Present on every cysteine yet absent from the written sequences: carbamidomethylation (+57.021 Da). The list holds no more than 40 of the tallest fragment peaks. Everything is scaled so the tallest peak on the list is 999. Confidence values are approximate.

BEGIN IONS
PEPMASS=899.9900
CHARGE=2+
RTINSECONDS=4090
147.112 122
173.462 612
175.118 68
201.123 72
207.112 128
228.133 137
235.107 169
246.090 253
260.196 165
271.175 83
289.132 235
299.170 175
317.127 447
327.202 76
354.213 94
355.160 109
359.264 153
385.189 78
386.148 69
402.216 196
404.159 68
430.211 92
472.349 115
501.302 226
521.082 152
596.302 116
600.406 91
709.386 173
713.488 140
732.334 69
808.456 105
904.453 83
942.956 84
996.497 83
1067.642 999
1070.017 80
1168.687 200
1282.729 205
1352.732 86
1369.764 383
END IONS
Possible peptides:
  MGGALSNTPAADLGAIVIK | 99%
Modified residues: none | Cleavages seen: 12 of 18 | Precursor neutral mass: 1797.965 Da
Fragment matches: 147.112 (y1), 201.123 (internal-LS), 246.090 (b3), 260.196 (y2), 289.132 (a4), 299.170 (internal-GGAL), 317.127 (b4), 355.160 (internal-PAAD), 359.264 (y3), 402.216 (a5), 430.211 (b5), 472.349 (y4), 600.406 (y6), 713.488 (y7), 732.334 (b8), 1067.642 (y11), 1168.687 (y12), 1282.729 (y13), 1352.732 (y14-NH3), 1369.764 (y14)

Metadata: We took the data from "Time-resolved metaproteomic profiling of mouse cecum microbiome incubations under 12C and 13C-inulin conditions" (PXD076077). Proteolysis was carried out with trypsin. The spectra come from Orbitrap Fusion, and fragmentation was by HCD.